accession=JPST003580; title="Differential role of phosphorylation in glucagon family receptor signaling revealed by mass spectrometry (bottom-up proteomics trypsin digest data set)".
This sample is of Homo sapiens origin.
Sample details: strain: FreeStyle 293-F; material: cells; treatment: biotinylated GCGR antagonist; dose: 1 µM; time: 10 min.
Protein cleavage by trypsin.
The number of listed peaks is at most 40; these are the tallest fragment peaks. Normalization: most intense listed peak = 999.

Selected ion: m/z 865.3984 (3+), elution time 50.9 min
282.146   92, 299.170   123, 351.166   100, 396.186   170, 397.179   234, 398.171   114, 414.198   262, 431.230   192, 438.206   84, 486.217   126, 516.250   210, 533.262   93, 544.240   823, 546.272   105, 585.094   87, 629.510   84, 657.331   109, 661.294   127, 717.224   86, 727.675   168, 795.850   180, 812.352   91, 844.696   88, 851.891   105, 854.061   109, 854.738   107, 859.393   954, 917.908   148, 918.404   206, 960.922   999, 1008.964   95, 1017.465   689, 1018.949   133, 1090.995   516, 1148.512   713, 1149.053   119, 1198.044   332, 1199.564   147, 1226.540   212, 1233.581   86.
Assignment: QAVDFLSNEGH[+57.0215]IYSTVDDDHFK, probability 0.65
Marked peaks:
282.146   92 <b3-NH3>, 299.170   123 <b3>, 351.166   100 <?>, 396.186   170 <b4-H2O>, 397.179   234 <?>, 398.171   114 <?>, 414.198   262 <b4>, 431.230   192 <?>, 438.206   84 <?>, 486.217   126 <?>, 516.250   210 <?>, 533.262   93 <?>, 544.240   823 <b5-NH3>, 546.272   105 <y4>, 585.094   87 <?>, 629.510   84 <?>, 657.331   109 <b6-NH3>, 661.294   127 <y5>, 717.224   86 <?>, 727.675   168 <?>, 795.850   180 <?>, 812.352   91 <?>, 844.696   88 <?>, 851.891   105 <b15-NH3++>, 854.061   109 <?>, 854.738   107 <?>, 859.393   954 <precursor-H2O+++>, 917.908   148 <?>, 918.404   206 <?>, 960.922   999 <y16++>, 1008.964   95 <y17-NH3++>, 1017.465   689 <y17++>, 1018.949   133 <?>, 1090.995   516 <y18++>, 1148.512   713 <y19++>, 1149.053   119 <?>, 1198.044   332 <y20++>, 1199.564   147 <?>, 1226.540   212 <y10>, 1233.581   86 <y21++>.